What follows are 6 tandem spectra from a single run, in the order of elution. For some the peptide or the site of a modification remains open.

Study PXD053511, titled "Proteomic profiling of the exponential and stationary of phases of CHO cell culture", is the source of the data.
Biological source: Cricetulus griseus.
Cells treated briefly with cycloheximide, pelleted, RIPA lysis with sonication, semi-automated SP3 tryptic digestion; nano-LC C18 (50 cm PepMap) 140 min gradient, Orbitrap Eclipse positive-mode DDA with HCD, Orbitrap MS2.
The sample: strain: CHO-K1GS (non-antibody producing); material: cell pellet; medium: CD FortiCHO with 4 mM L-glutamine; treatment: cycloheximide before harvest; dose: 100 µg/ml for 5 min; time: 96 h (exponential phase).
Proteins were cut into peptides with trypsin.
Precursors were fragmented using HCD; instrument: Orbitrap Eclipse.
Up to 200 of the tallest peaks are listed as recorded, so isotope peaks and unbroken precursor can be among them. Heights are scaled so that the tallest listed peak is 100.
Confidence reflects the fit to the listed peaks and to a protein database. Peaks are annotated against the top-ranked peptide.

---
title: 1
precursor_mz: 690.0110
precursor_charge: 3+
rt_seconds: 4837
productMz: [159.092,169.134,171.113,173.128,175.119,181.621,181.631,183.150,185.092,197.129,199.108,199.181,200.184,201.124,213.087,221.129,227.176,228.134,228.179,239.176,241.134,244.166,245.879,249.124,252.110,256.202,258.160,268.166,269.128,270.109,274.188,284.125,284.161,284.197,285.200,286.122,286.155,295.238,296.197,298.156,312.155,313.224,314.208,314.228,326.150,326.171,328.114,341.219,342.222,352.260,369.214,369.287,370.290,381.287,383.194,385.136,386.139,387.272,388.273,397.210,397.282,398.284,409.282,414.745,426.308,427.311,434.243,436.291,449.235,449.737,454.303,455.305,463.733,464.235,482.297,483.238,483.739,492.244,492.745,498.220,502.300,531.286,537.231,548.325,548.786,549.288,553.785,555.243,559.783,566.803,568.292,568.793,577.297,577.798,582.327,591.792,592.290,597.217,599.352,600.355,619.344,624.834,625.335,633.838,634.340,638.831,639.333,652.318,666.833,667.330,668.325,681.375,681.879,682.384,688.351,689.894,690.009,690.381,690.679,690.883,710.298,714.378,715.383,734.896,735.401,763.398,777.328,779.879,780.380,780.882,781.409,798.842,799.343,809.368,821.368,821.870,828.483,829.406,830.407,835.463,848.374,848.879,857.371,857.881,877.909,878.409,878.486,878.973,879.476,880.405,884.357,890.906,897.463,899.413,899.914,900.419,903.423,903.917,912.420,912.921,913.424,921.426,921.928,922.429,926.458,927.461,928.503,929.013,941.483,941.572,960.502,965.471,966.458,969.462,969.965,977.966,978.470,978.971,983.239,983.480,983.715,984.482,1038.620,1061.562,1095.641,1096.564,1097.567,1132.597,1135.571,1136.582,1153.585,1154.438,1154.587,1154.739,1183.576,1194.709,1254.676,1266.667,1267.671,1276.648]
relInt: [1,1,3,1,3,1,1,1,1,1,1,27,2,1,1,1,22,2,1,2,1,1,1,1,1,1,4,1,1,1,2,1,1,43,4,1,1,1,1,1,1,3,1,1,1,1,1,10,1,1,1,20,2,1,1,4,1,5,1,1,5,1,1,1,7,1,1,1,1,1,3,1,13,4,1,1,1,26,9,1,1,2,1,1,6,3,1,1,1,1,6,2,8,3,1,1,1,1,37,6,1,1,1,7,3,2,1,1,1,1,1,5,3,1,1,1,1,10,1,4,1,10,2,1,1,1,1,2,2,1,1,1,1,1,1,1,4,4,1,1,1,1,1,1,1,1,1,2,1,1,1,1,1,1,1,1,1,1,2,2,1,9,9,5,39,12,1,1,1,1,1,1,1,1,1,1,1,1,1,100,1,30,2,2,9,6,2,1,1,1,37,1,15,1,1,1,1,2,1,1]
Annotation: no ion series assigned
Potential peptides: unidentified
Observed mass: 2067.011 Da

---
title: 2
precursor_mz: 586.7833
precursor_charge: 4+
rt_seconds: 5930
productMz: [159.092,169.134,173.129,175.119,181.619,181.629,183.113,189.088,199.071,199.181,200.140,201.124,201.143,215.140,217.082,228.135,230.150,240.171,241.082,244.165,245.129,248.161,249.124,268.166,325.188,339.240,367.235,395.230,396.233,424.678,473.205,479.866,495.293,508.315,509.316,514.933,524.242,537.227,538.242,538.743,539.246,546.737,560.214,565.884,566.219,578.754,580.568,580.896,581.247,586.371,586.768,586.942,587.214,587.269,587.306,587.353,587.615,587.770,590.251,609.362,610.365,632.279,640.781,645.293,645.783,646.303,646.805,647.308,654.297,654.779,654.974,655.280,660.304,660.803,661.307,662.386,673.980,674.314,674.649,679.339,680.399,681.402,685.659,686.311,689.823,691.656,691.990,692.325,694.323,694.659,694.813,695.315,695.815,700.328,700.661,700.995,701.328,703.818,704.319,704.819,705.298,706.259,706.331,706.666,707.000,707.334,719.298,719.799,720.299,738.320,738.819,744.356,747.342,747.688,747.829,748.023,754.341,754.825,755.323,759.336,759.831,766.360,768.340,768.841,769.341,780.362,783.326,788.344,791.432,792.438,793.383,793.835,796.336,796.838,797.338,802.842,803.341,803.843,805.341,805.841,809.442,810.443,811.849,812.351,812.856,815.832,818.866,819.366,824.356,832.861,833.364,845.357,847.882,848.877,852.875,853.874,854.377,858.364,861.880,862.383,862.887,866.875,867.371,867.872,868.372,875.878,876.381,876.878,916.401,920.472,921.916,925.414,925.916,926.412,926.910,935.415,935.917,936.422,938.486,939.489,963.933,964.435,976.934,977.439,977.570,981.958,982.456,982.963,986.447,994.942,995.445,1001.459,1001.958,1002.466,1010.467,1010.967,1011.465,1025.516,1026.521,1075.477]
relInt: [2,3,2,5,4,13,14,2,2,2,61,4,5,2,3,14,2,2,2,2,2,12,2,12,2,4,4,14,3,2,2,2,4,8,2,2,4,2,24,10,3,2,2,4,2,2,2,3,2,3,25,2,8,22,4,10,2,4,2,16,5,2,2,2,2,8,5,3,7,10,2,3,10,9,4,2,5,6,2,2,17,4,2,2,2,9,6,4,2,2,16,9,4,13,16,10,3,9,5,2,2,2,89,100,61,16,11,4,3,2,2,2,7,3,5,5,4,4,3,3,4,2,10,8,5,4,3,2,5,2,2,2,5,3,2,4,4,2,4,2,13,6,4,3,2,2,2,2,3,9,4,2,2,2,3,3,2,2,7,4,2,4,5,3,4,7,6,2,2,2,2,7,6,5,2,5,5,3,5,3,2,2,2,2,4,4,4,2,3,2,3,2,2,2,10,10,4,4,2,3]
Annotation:
* 248.16 = y2
* 395.23 = y3
* 508.32 = y4
* 609.36 = y5
* 680.40 = y6
* 809.44 = y7
* 938.49 = y8
* 1025.52 = y9
* 811.85 = y14^2
* 875.88 = y15^2
* 925.41 = y16^2
* 981.96 = y17^2
* 1010.47 = y18^2
* 228.14 = b2
* 325.19 = b3
* 495.29 = b5
* 1075.48 = b10
* 230.15 = y2-18
* 662.39 = y6-18
* 791.43 = y7-18
* 920.47 = y8-18
* 802.84 = y14-18^2
* 866.88 = y15-18^2
* 867.37 = y15-17^2
* 916.40 = y16-18^2
* 1001.46 = y18-18^2
* 200.14 = a2
* 268.17 = internal-LPG
* 367.24 = internal-PGLV
* 590.25 = internal-PFSEE
* 201.14 = a2 13C
* 396.23 = y3 13C
* 509.32 = y4 13C
* 610.37 = y5 13C
* 681.40 = y6 13C
* 792.44 = y7-18 13C
* 803.34 = y14-18^2 13C
* 803.84 = y14-18^2 13C2
* 810.44 = y7 13C
* 812.35 = y14^2 13C
* 812.86 = y14^2 13C2
* 867.87 = y15-17^2 13C
* 868.37 = y15-17^2 13C2
* 876.38 = y15^2 13C
* 876.88 = y15^2 13C2
* 925.92 = y16^2 13C
* 926.41 = y16^2 13C2
* 926.91 = y16^2 13C3
* 939.49 = y8 13C
* 982.46 = y17^2 13C
* 982.96 = y17^2 13C2
* 1001.96 = y18-18^2 13C
* 1002.47 = y18-18^2 13C2
* 1010.97 = y18^2 13C
* 1011.47 = y18^2 13C2
* 1026.52 = y9 13C
Potential peptides:
1. NLPGLVQEGEPFSEEATLFTK + a calcium ion in place of two protons (+37.947 Da) (site open), fairly high
Observed mass: 2343.104 Da

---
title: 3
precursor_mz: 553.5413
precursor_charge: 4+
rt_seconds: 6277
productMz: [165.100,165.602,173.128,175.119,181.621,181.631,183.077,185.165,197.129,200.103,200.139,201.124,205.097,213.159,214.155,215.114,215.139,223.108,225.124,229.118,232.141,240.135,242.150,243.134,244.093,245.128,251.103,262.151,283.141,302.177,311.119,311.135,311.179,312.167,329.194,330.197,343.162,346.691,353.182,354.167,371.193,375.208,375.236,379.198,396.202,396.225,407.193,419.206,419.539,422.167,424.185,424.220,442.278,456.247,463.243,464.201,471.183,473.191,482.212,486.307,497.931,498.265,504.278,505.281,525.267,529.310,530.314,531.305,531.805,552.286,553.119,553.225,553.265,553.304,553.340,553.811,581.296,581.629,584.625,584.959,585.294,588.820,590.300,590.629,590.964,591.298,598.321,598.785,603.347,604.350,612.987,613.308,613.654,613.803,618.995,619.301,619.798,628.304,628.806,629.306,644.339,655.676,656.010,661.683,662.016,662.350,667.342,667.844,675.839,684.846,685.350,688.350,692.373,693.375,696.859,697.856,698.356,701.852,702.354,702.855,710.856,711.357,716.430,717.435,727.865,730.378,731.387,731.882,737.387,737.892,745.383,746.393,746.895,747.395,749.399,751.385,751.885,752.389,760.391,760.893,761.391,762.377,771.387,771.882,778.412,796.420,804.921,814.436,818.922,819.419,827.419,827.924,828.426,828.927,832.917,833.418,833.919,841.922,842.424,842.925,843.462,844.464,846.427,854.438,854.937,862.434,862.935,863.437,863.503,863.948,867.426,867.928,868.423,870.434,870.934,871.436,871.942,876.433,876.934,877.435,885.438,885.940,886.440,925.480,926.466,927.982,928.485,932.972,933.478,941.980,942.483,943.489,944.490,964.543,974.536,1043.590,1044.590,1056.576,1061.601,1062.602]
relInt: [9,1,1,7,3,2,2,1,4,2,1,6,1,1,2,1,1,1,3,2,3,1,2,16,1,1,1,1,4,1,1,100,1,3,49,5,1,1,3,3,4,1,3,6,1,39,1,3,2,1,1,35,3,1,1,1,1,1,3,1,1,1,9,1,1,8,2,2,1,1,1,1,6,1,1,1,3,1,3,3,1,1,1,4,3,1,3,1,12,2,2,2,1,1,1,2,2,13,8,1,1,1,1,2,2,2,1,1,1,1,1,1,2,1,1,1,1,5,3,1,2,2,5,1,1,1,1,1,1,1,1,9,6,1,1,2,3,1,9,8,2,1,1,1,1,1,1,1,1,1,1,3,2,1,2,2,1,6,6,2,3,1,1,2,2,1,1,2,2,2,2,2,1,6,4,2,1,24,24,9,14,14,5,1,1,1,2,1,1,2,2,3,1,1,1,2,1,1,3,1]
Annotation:
* 175.12 = y1
* 232.14 = y2
* 329.19 = y3
* 165.10 = y3^2
* 442.28 = y4
* 529.31 = y5
* 692.37 = y6
* 346.69 = y6^2
* 396.23 = y7^2
* 628.30 = y11^2
* 684.85 = y12^2
* 661.68 = y17^3
* 229.12 = b2
* 730.38 = b6
* 843.46 = b7
* 667.34 = b11^2
* 710.86 = b12^2
* 760.39 = b13^2
* 841.92 = b14^2
* 885.44 = b15^2
* 941.98 = b16^2
* 215.11 = y2-17
* 312.17 = y3-17
* 619.30 = y11-18^2
* 675.84 = y12-18^2
* 854.44 = y15-18^2
* 701.85 = b12-18^2
* 751.39 = b13-18^2
* 832.92 = b14-18^2
* 876.43 = b15-18^2
* 932.97 = b16-18^2
* 201.12 = a2
* 215.14 = internal-LE-28
* 223.11 = internal-YS-28
* 225.12 = internal-LE-18
* 243.13 = internal-LE
* 245.13 = internal-PF
* 251.10 = internal-YS
* 486.31 = internal-KPFL
* 165.60 = y3^2 13C
* 330.20 = y3 13C
* 530.31 = y5 13C
* 619.80 = y11-18^2 13C
* 628.81 = y11^2 13C
* 629.31 = y11^2 13C2
* 662.02 = y17^3 13C
* 662.35 = y17^3 13C2
* 667.84 = b11^2 13C
* 685.35 = y12^2 13C
* 693.38 = y6 13C
* 702.35 = b12-18^2 13C
* 702.86 = b12-18^2 13C2
* 711.36 = b12^2 13C
* 731.39 = b6 13C
* 751.89 = b13-18^2 13C
* 752.39 = b13-18^2 13C2
* 760.89 = b13^2 13C
* 761.39 = b13^2 13C2
* 833.42 = b14-18^2 13C
* 833.92 = b14-18^2 13C2
* 842.42 = b14^2 13C
* 842.93 = b14^2 13C2
* 844.46 = b7 13C
* 854.94 = y15-18^2 13C
* 876.93 = b15-18^2 13C
* 877.44 = b15-18^2 13C2
* 885.94 = b15^2 13C
* 886.44 = b15^2 13C2
* 933.48 = b16-18^2 13C
* 942.48 = b16^2 13C
Potential peptides:
1. DLEKPFLLPIESVYSIPGR with a calcium ion in place of two protons (+37.947 Da); the site is not settled, fairly high
Observed mass: 2210.136 Da

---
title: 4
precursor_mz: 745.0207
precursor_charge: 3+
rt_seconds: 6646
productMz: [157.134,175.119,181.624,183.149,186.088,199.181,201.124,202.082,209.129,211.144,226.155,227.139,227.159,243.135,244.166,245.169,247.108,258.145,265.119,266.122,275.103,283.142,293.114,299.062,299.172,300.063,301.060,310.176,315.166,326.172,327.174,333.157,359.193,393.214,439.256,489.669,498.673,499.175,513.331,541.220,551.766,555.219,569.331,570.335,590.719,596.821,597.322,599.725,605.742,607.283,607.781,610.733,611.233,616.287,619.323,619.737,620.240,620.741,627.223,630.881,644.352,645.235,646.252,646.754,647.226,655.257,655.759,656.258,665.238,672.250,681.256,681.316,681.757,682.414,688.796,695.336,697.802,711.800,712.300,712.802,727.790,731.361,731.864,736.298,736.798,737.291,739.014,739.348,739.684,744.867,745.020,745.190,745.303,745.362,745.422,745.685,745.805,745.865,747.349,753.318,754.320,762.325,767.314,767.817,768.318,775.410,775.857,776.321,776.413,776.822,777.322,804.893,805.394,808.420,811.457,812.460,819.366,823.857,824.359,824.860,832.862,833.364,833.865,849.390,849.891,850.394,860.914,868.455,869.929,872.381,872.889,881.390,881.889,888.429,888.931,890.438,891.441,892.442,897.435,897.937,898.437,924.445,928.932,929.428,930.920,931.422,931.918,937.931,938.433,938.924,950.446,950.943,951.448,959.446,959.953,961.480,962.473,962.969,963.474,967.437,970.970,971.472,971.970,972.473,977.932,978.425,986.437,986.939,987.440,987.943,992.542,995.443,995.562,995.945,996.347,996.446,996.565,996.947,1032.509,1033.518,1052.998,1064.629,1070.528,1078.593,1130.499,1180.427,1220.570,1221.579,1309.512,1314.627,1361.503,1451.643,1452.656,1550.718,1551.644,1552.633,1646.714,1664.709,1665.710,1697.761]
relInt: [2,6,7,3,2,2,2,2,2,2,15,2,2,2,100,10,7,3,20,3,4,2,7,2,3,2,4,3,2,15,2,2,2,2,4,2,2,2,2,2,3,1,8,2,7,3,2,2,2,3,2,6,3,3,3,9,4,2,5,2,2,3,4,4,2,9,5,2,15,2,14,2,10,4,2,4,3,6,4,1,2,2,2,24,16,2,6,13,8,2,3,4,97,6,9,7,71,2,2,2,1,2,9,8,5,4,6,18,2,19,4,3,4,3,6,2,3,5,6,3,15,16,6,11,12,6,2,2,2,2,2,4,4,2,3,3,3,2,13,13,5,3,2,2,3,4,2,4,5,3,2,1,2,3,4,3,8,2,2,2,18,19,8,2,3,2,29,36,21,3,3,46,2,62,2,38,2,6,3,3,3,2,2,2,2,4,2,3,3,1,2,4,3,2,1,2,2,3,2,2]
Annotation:
* 244.17 = y2
* 359.19 = y3
* 569.33 = y5
* 682.41 = y6
* 811.46 = y7
* 731.36 = y13^2
* 804.89 = y14^2
* 897.44 = y16^2
* 970.97 = y17^2
* 293.11 = b2
* 996.35 = b8
* 1309.51 = b11
* 1551.64 = b13
* 1664.71 = b14
* 226.16 = y2-18
* 227.14 = y2-17
* 888.43 = y16-18^2
* 275.10 = b2-18
* 1646.71 = b14-18
* 265.12 = a2
* 739.01 = precursor-18^3
* 739.35 = precursor-17^3
* 745.02 = precursor^3
* 326.17 = internal-PID
* 333.16 = internal-FGQ
* 439.26 = internal-LPID
* 227.16 = y2-18 13C
* 245.17 = y2 13C
* 266.12 = a2 13C
* 327.17 = internal-PID 13C
* 570.34 = y5 13C
* 731.86 = y13^2 13C
* 739.68 = precursor-17^3 13C
* 745.36 = precursor^3 13C
* 805.39 = y14^2 13C
* 812.46 = y7 13C
* 888.93 = y16-18^2 13C
* 897.94 = y16^2 13C
* 898.44 = y16^2 13C2
* 971.47 = y17^2 13C
* 971.97 = y17^2 13C2
* 972.47 = y17^2 13C3
* 1665.71 = b14 13C
Potential peptides:
1. EYFGQFGEIEAIELPIDPK, carrying a calcium ion in place of two protons (+37.947 Da) at an undetermined site, fairly high
Observed mass: 2232.040 Da

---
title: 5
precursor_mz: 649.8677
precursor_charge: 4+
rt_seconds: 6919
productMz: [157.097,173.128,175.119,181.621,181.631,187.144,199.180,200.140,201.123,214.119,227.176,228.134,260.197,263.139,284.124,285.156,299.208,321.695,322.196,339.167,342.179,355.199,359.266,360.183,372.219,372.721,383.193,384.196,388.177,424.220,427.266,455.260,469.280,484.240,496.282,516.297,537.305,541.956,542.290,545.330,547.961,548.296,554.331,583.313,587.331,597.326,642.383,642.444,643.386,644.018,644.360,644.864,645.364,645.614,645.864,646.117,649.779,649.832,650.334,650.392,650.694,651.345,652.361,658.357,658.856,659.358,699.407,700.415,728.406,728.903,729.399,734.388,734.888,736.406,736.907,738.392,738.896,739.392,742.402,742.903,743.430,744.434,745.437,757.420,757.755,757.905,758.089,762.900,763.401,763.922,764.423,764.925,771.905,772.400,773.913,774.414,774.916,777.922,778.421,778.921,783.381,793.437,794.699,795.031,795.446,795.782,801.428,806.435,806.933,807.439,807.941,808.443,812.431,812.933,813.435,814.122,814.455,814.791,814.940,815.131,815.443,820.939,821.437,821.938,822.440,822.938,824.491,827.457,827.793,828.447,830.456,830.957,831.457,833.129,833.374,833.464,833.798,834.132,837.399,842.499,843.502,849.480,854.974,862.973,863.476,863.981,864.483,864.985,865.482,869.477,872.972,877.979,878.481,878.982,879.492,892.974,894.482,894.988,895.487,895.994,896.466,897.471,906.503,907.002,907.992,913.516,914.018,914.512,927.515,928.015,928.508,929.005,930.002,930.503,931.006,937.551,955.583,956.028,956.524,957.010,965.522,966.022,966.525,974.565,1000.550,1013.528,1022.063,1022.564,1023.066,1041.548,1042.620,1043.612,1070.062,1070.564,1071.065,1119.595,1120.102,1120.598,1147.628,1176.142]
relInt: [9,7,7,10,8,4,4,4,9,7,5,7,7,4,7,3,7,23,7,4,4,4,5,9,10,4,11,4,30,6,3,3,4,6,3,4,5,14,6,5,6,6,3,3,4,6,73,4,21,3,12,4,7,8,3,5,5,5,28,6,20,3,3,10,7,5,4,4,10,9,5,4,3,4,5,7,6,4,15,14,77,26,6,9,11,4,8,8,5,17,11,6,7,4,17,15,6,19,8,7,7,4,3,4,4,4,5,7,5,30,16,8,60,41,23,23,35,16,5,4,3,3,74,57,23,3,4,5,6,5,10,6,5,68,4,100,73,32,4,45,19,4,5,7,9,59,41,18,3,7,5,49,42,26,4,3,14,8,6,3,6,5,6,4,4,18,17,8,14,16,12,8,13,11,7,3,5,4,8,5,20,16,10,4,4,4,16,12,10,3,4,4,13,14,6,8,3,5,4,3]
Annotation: no ion series assigned
Potential peptides: no peptide assigned
Observed mass: 2595.442 Da

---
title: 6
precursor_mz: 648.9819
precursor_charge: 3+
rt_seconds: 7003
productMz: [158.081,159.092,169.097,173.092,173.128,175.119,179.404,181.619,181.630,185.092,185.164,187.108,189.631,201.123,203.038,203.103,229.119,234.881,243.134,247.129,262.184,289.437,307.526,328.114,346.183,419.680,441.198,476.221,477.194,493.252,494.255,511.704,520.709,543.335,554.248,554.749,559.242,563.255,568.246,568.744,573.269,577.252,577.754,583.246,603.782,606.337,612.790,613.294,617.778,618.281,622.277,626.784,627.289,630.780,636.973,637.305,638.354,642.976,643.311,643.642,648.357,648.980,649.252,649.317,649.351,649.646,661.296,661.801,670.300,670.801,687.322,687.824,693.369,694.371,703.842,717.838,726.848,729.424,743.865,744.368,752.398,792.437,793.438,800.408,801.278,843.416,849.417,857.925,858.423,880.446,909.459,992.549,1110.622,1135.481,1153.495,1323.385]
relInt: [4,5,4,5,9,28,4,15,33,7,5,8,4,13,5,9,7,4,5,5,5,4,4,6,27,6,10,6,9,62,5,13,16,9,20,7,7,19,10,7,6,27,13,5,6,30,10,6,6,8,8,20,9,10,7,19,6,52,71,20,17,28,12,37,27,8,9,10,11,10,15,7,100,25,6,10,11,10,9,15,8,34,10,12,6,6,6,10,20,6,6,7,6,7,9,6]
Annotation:
* 175.12 = y1
* 346.18 = y3
* 493.25 = y4
* 247.13 = y4^2
* 606.34 = y5
* 693.37 = y6
* 792.44 = y7
* 992.55 = y9
* 573.27 = y10^2
* 630.78 = y11^2
* 687.32 = y12^2
* 743.87 = y13^2
* 857.93 = y15^2
* 800.41 = b7
* 1153.50 = b10
* 476.22 = y4-17
* 328.11 = b3-18
* 441.20 = b4-18
* 1135.48 = b10-18
* 203.10 = a2
* 642.98 = precursor-18^3
* 643.31 = precursor-17^3
* 648.98 = precursor^3
* 169.10 = internal-VS-18
* 173.13 = internal-SL-28
* 187.11 = internal-VS
* 201.12 = internal-SL
* 229.12 = internal-DL
* 494.26 = y4 13C
* 643.64 = precursor-17^3 13C
* 649.32 = precursor^3 13C
* 649.65 = precursor^3 13C2
* 687.82 = y12^2 13C
* 694.37 = y6 13C
* 744.37 = y13^2 13C
* 793.44 = y7 13C
* 858.42 = y15^2 13C
Potential peptides:
1. ETDLLLDDSLVSLFGNR with a calcium ion in place of two protons (+37.947 Da) (unlocalised), fairly high
Observed mass: 1943.924 Da